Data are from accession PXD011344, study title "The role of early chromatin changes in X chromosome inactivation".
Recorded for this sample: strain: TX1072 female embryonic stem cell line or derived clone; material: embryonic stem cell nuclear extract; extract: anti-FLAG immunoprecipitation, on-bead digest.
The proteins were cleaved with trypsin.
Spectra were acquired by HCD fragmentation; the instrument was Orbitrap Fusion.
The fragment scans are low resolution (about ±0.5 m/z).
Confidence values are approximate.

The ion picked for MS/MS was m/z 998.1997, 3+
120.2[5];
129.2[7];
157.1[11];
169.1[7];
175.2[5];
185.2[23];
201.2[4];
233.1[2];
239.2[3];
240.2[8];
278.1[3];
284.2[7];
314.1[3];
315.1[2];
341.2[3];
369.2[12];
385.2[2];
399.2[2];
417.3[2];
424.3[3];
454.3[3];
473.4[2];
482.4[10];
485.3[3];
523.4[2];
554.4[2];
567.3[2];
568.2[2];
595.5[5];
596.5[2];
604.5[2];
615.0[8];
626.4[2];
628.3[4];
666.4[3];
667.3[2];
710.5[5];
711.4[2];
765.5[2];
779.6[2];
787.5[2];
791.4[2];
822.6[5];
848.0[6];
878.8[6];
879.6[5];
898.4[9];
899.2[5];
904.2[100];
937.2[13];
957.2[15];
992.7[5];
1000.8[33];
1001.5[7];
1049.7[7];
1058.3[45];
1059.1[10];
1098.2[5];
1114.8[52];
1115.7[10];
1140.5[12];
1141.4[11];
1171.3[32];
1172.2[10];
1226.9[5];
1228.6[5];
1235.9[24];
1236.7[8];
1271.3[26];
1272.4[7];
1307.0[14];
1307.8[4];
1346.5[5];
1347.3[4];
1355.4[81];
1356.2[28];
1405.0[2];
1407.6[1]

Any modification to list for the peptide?
Modifications to report: none.

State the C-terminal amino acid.
It is arginine (R).

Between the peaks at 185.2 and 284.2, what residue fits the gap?
Observed 99.0, residue mass 99.1, matched to valine (V).

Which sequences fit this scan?
ALVPAAELLDSGVISHELYQQLQRGER
Match confidence: near certain

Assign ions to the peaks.
157.1,a2 or y1-H2O
175.2,y1
185.2,b2
284.2,b3
523.4,b6
628.3,y5-NH3
666.4,b14-H2O++
765.5,b8
787.5,b16++
822.6,y13++
904.2,y24+++
937.2,y25+++
957.2,y16++
1000.8,y17++
1058.3,y18++
1114.8,y19++
1171.3,y20++
1235.9,y21++
1271.3,y22++
1307.0,y23++
1355.4,y24++

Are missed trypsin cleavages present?
Uncut after R24; total 1.

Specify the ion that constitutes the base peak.
m/z 904.2 = y24+++; the last 24 residues (PAAELLDSGVISHELYQQLQRGER), charge 3+.

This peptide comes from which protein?
Plectin (Plec, Q9QXS1), residues 3123 to 3149.

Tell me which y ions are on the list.
y1, y13, y16, y17, y18, y19, y20, y21, y22, y23, y24 and y25.